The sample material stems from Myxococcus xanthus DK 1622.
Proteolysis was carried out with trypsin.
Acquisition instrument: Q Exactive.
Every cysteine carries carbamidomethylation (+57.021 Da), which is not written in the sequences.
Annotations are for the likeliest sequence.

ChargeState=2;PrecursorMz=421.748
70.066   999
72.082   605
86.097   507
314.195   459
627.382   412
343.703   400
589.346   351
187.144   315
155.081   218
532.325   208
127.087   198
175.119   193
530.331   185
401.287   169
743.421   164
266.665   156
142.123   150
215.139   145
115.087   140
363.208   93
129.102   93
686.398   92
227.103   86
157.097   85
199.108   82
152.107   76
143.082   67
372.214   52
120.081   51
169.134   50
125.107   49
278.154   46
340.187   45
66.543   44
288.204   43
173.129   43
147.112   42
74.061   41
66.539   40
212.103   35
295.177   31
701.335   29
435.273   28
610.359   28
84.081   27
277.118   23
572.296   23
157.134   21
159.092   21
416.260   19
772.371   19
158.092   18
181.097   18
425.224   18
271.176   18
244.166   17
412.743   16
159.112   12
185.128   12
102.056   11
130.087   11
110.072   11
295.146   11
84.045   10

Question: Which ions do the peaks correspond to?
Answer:
| m/z | ion |
|---|---|
| 70.066 | imm P |
| 72.082 | imm V |
| 86.097 | imm L/I |
| 343.703 | y6++ |
| 589.346 | y5 |
| 155.081 | GP internal |
| 532.325 | y4 |
| 127.087 | GP-CO internal |
| 175.119 | y1 |
| 743.421 | y7 |
| 266.665 | y4++ |
| 129.102 | a2 |
| 686.398 | y6 |
| 157.097 | b2 |
| 372.214 | y7++ |
| 120.081 | imm F |
| 288.204 | y2 |
| 212.103 | GPG internal |
| 295.177 | y5++ |
| 435.273 | y3 |
| 158.092 | y1-NH3 |
| 271.176 | y2-NH3 |
| 412.743 | p-H2O++ |

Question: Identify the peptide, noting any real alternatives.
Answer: VGPGPFLR, 99%